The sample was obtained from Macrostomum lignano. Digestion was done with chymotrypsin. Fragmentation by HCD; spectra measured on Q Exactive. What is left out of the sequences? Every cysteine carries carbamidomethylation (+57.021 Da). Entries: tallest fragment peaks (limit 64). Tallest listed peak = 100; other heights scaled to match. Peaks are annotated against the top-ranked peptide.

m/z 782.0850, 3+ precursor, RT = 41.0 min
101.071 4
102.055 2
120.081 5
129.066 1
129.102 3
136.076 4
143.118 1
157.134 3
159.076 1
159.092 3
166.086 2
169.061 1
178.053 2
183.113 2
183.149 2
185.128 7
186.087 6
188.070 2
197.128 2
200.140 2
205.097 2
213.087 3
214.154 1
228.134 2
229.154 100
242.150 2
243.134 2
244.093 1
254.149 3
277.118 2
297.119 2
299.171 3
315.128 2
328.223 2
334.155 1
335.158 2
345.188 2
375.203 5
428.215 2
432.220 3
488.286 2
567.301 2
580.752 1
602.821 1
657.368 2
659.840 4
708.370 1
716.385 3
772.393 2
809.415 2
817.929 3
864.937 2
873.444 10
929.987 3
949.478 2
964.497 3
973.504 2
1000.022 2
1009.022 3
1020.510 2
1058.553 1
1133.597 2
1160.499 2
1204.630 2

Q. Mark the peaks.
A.
* 229.154 = y2 +PL
* 328.223 = y3 +V
* 345.188 = b3 +STR
* 432.220 = b4 +S
* 657.368 = b6 +PK
* 949.478 = b8 +YE
* 1020.510 = b9 +A
* 1133.597 = b10 +L
* 567.301 = b10²⁺
* 1204.630 = b11 +A
* 602.821 = b11²⁺
* 659.840 = b12²⁺ +N
* 716.385 = b13²⁺ +L
* 809.415 = b15²⁺ +EG
* 873.444 = b16²⁺ +Q
* 929.987 = b17²⁺ +I
* 973.504 = b18²⁺ +S
* 1009.022 = b19²⁺ +A
* 1058.553 = b20²⁺ +V
* 772.393 = b14-NH3²⁺
* 864.937 = b16-NH3²⁺
* 964.497 = b18-H2O²⁺
* 1000.022 = b19-H2O²⁺
* 157.134 = int(AL-CO)
* 159.076 = int(SA)
* 185.128 = int(AL)
* 186.087 = int(AN)
* 197.128 = int(VP)
* 200.140 = int(NL-CO)
* 214.154 = int(QI-CO)
* 228.134 = int(NL)
* 242.150 = int(QI)
* 243.134 = int(LE)
* 297.119 = int(EGQ-H2O)
* 299.171 = int(LAN)
* 315.128 = int(EGQ)
* 428.215 = int(ANLE)
* 101.071 = immonium Q
* 102.055 = immonium E
* 136.076 = immonium Y

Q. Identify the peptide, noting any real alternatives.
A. STRSPKYEALANLEGQISAVPL
Confidence: 0.99
Other candidates: none

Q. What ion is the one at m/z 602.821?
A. m/z 602.821 is assigned as b11²⁺, that is, the first 11 residues (STRSPKYEALA), charge 2+.

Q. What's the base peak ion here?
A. The signal at m/z 229.154 is annotated y2: the last 2 residues (PL), charge 1+.

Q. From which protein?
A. Receptor protein-tyrosine kinase (A0A1I8GUD0), residues 2578 to 2599; number of other genes with the same peptide: 3.